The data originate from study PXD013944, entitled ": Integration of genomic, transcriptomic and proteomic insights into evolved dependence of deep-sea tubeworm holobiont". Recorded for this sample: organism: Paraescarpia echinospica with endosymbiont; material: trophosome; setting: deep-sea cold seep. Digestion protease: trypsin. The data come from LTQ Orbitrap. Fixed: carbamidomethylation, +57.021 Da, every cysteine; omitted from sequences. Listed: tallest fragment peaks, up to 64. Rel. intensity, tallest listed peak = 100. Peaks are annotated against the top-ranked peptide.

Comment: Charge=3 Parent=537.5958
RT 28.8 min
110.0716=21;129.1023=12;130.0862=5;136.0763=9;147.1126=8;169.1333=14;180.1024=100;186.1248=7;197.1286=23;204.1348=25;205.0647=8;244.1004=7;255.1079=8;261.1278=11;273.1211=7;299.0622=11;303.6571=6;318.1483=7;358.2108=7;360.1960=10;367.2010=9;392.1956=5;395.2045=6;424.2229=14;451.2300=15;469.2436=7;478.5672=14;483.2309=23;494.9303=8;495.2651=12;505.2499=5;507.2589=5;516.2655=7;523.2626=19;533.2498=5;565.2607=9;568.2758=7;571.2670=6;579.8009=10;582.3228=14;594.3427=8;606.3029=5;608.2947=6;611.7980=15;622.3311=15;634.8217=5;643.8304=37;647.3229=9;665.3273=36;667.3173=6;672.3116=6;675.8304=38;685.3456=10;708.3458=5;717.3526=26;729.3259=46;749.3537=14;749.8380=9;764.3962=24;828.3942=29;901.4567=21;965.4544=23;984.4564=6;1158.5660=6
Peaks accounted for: 147.11 -> y_1 +K | 204.13 -> y_2 +G | 367.20 -> y_3 +Y | 424.22 -> y_4 +G | 672.31 -> y_6 +TM[Oxidation] | 729.33 -> y_7 +G | 828.39 -> y_8 +V | 965.45 -> y_9 +H | 483.23 -> y_9 2+ | 568.28 -> y_11 2+ +GI | 611.80 -> y_12 2+ +S | 647.32 -> y_13 2+ +A | 675.83 -> y_14 2+ +G | 749.35 -> y_15 2+ +M[Oxidation] | 261.13 -> b_2 +LM[Oxidation] | 318.15 -> b_3 +G | 392.20 -> b_8 2+ | 129.10 -> y_1-H2O | 130.09 -> y_1-NH3 | 186.12 -> y_2-H2O | 507.26 -> y_5-CH4SO | 665.33 -> y_7-CH4SO | 764.40 -> y_8-CH4SO | 901.46 -> y_9-CH4SO | 451.23 -> y_9-CH4SO 2+ | 579.80 -> y_12-CH4SO 2+ | 643.83 -> y_14-CH4SO 2+ | 667.32 -> y_14-NH3 2+ | 717.35 -> y_15-CH4SO 2+ | 197.13 -> b_2-CH4SO | 469.24 -> b_6-CH4SO | 582.32 -> b_7-CH4SO | 516.27 -> precursor-CH4SO 3+ | 273.12 -> internal GASG | 395.20 -> internal SGIH | 110.07 -> immonium H | 136.08 -> immonium Y
Putative IDs:
1. LM[Oxidation]GASGIHVGTM[Oxidation]GYGK	0.99
Mods: oxidation on M2 and oxidation on M12 | Molecular formula: C68H111N19O22S2 | Bond coverage: 13 of 15 | Measured neutral mass: 1609.766 Da | Order taken from the database: G6-I7, T11-M12